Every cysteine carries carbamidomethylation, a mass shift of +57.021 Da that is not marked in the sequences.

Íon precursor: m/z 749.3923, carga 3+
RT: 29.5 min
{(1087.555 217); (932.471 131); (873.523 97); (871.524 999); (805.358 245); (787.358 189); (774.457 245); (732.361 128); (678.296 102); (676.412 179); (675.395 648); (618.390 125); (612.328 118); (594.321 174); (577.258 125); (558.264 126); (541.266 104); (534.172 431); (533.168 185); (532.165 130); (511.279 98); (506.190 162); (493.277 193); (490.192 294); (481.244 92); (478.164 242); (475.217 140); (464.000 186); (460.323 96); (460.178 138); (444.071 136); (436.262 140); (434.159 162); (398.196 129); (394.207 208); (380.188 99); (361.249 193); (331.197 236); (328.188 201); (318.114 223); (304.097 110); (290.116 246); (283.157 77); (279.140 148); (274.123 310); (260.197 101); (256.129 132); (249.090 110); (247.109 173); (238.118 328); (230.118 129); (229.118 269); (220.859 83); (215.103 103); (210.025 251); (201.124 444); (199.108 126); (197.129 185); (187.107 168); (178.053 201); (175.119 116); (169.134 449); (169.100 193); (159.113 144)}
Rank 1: unidentified

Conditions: The material is from Mus musculus. Digested with trypsin. The instrument was LTQ Orbitrap Velos, and the fragmentation method was HCD.